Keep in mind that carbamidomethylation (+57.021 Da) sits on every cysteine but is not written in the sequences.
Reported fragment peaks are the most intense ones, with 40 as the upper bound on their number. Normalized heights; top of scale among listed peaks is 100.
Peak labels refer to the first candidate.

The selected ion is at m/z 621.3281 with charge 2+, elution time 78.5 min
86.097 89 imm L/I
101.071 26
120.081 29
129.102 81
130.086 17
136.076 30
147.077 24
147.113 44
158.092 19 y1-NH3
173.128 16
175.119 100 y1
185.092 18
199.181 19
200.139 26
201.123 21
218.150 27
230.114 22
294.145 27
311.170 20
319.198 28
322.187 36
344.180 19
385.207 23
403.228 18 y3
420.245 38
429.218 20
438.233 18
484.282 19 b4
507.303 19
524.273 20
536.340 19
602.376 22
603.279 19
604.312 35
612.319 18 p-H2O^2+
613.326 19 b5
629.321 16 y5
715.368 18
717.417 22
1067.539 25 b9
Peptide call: VLRDEPELDR (90%)
PTMs: none
Formula: C52H88N16O19
Calculated monoisotopic mass: 1240.6412 Da
Matched intensity: 29%
Backbone bonds with an ion: 4 of 9
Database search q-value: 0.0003
Precursor neutral mass: 1240.642 Da
Residues whose order the peaks leave open: V1-D4, P6-E7, L8-D9

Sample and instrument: Conditions of this sample: organism: Synechococcus; treatment: cyanophage infection. The enzyme used for digestion was trypsin. Measured on Q Exactive (HCD).